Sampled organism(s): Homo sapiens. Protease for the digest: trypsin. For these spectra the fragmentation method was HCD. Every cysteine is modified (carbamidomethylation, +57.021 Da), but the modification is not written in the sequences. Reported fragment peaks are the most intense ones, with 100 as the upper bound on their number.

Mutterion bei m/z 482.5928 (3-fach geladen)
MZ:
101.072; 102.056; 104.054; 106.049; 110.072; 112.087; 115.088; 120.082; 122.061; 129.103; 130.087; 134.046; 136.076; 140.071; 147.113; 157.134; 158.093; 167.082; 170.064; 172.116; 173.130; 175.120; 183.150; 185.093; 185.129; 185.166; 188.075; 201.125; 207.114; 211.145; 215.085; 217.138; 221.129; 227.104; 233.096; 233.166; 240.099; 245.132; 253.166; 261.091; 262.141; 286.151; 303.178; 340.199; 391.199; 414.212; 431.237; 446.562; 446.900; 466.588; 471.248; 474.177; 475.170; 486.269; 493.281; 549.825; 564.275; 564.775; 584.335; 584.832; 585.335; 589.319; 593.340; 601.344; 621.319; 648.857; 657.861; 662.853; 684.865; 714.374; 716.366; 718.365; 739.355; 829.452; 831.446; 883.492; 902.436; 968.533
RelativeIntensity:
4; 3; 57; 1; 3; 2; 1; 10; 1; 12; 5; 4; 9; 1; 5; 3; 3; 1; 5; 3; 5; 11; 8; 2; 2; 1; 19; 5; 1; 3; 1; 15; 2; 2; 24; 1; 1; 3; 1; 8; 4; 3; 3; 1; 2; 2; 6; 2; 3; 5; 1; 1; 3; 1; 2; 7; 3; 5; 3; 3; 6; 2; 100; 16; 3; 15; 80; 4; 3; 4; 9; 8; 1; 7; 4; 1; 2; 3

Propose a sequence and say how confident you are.
MESLRLDGLQQR
Estimated confidence: secure, 99%

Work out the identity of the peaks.
y(1) at 175.120; y(2) at 303.178; y(3) at 431.237; y(5) at 601.344; y(6) at 716.366; y(7) at 829.452; y(8)++ at 493.281; y(9)++ at 549.825; y(10)++ at 593.340; y(11)++ at 657.861; b(2) at 261.091; b(8) at 902.436; y(1)-NH3 at 158.093; y(2)-NH3 at 286.151; y(3)-NH3 at 414.212; y(8)-NH3 at 968.533; y(10)-H2O++ at 584.335; y(10)-NH3++ at 584.832; y(11)-H2O++ at 648.857; a(2) at 233.096; internal-SL-CO at 173.130; internal-SL at 201.125; internal-ESLR at 486.269; imm. Q at 101.072; imm. E at 102.056; imm. M at 104.054; imm. R-NH3 at 112.087

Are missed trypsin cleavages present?
Yes; the enzyme missed 1, after R5.